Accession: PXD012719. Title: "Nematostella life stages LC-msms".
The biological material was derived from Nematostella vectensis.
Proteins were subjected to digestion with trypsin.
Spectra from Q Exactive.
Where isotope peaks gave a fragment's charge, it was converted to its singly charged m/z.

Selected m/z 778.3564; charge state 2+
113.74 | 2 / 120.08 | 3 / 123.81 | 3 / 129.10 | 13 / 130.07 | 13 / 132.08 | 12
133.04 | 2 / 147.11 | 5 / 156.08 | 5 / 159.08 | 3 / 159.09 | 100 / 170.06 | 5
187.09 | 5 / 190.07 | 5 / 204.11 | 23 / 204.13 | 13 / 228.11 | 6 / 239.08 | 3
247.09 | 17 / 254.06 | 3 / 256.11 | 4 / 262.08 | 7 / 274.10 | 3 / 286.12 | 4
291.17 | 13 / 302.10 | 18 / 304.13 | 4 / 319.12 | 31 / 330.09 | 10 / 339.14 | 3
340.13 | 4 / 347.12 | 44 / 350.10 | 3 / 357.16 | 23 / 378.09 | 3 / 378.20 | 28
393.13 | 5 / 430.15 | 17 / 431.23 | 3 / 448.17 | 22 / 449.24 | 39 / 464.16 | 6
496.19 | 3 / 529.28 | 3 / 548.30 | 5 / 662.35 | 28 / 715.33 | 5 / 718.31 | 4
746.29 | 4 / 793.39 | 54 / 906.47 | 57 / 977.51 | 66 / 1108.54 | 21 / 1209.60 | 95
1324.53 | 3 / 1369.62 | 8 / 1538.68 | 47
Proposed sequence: WC[Carbamidomethyl]TMALMNVASSGK (0.99)
Error: -0.7 ppm; Cleavages seen: 13 of 13; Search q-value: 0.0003; Protein: Alpha-1,4 glucan phosphorylase (NEMVEDRAFT_v1g246875, A7SR65); Species: Nematostella vectensis; Order not fixed by the main ion series: none
Matched peaks:
113.74 | 2 <?> / 120.08 | 3 <?> / 123.81 | 3 <?> / 129.10 | 13 <y1-H2O> / 130.07 | 13 <?> / 132.08 | 12 <?>
133.04 | 2 <imm(C(cam))> / 147.11 | 5 <y1> / 156.08 | 5 <?> / 159.08 | 3 <?> / 159.09 | 100 <imm(W)> / 170.06 | 5 <?>
187.09 | 5 <?> / 190.07 | 5 <?> / 204.11 | 23 <?> / 204.13 | 13 <y2> / 228.11 | 6 <?> / 239.08 | 3 <?>
247.09 | 17 <?> / 254.06 | 3 <?> / 256.11 | 4 <?> / 262.08 | 7 <int(C[Carbamidomethyl]T)> / 274.10 | 3 <?> / 286.12 | 4 <int(TMA-H2O)>
291.17 | 13 <y3> / 302.10 | 18 <?> / 304.13 | 4 <int(TMA)> / 319.12 | 31 <a2> / 330.09 | 10 <?> / 339.14 | 3 <?>
340.13 | 4 <?> / 347.12 | 44 <b2> / 350.10 | 3 <?> / 357.16 | 23 <?> / 378.09 | 3 <?> / 378.20 | 28 <y4>
393.13 | 5 <int(C[Carbamidomethyl]TM)> / 430.15 | 17 <b3-H2O> / 431.23 | 3 <y5-H2O> / 448.17 | 22 <b3> / 449.24 | 39 <y5> / 464.16 | 6 <int(C[Carbamidomethyl]TMA)>
496.19 | 3 <?> / 529.28 | 3 <?> / 548.30 | 5 <y6> / 662.35 | 28 <y7> / 715.33 | 5 <?> / 718.31 | 4 <?>
746.29 | 4 <?> / 793.39 | 54 <y8> / 906.47 | 57 <y9> / 977.51 | 66 <y10> / 1108.54 | 21 <y11> / 1209.60 | 95 <y12>
1324.53 | 3 <?> / 1369.62 | 8 <y13> / 1538.68 | 47 <?>